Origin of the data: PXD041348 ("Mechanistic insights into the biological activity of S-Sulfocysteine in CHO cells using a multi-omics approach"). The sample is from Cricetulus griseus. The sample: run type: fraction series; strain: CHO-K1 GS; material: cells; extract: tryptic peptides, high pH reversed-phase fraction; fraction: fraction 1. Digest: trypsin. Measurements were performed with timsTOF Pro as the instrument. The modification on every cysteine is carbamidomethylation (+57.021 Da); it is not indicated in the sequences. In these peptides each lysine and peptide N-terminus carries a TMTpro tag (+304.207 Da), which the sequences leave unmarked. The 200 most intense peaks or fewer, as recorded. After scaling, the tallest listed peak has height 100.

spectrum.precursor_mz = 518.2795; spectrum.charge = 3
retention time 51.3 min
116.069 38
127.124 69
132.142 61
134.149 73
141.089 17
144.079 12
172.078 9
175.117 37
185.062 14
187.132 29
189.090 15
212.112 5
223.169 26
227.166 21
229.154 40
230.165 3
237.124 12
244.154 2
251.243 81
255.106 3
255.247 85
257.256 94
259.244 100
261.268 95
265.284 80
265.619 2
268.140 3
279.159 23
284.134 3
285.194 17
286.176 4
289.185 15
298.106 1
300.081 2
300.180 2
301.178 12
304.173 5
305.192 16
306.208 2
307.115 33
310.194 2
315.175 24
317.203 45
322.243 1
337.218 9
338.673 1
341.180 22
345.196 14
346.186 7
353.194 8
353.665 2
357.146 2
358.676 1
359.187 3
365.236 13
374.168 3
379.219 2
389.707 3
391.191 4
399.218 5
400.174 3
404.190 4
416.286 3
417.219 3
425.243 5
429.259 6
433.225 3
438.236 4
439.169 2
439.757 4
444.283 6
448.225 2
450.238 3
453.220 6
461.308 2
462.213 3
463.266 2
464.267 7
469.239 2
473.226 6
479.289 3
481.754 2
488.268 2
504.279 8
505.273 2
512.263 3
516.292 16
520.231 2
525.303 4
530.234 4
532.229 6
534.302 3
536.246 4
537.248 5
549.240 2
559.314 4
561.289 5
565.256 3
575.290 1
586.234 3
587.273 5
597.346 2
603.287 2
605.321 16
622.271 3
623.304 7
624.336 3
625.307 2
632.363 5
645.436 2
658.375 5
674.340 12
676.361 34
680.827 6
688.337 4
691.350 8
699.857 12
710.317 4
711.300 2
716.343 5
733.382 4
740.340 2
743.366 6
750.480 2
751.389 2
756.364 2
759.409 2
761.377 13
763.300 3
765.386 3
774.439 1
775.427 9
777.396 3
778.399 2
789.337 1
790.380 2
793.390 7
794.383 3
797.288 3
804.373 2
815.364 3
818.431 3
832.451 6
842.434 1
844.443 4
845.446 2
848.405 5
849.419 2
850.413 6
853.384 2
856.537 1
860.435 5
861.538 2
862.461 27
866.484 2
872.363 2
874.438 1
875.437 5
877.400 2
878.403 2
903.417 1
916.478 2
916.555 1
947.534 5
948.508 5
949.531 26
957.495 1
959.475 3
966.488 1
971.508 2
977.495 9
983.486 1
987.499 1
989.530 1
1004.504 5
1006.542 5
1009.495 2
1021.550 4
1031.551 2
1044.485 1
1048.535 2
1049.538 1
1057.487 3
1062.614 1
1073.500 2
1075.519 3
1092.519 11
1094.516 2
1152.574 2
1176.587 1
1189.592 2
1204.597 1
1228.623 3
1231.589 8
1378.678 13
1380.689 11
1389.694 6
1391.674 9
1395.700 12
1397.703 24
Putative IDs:
1. RDDSVATLSER: 90%
Modifications: only the fixed ones
Elemental formula: C57[13C]7H110N18[15N]2O24
Calculated mass: 1551.8177 Da
Precursor mass error: -0.7 ppm
Share of listed intensity explained: 21%
Backbone bonds with an ion: 9 of 10
Precursor neutral mass: 1551.817 Da
Residues the ladder does not order: S9-E10
Assigned peaks: y1 (175.117), y3 (391.191), y4 (504.279), y5 (605.321), y6 (676.361), y7 (775.427), y8 (862.461), y9 (977.495), y10 (1092.519), b1 (461.308), b3++ (346.186), b4++ (389.707), b6 (948.508), y3-NH3 (374.168), y7-H2O++ (379.219), y8-H2O (844.443), y9-H2O (959.475), b2-NH3 (559.314), b3-NH3 (674.340), b4-NH3 (761.377), b5-NH3 (860.435), b7-H2O (1031.551), reporter (127.124), reporter (132.142), reporter (134.149), y8-H2O isotope (845.446)